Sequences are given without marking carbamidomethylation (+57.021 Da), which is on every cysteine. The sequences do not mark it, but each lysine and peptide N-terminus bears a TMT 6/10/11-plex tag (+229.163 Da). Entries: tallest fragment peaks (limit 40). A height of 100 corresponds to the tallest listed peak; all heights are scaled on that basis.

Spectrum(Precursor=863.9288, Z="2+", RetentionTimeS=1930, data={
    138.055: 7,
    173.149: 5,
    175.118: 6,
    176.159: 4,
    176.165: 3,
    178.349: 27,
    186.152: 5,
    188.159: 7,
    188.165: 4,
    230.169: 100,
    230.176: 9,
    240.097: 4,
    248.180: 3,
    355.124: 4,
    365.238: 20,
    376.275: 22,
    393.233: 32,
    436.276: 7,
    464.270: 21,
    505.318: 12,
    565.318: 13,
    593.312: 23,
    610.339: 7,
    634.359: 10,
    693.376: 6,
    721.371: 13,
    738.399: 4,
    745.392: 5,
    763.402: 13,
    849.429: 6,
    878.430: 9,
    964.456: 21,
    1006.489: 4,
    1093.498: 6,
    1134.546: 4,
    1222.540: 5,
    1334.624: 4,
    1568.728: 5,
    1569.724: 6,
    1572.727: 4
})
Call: YAEQQDEEEK
Match confidence: confident, 99%
Modified residues: only the fixed ones | Elemental formula: C68[13C]8H117N15[15N]2O28 | Calculated monoisotopic mass: 1725.8463 Da | Mass error: -1.9 ppm | Explained intensity: 76% | Bond coverage: 9 of 9 | From protein: ATP-dependent RNA helicase DHX29 (Dhx29, Q6PGC1) | Measured neutral mass: 1725.843 Da
Peak assignments:
| m/z | ion |
|---|---|
| 230.169 | cleaved tag |
| 393.233 | b1 |
| 593.312 | b3 |
| 376.275 | y1 |
| 464.270 | b2 |
| 964.456 | b6 |
| 365.238 | a1 |
| 565.318 | a3 |
| 721.371 | b4 |
| 763.402 | y4 |
| 505.318 | y2 |
| 634.359 | y3 |
| 878.430 | y5 |
| 436.276 | a2 |
| 849.429 | b5 |
| 1093.498 | b7 |
| 693.376 | a4 |
| 745.392 | y4-H2O |
| 1222.540 | b8 |
| 1006.489 | y6 |
| 1334.624 | y9 |
| 1134.546 | y7 |

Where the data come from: Organisms in this study: Homo sapiens and Mus musculus. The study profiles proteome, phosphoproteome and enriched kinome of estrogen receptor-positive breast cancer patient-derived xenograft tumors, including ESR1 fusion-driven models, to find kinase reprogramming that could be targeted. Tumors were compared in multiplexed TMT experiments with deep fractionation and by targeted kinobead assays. The protein sample was treated with trypsin for digestion. Acquired on LTQ Orbitrap with HCD.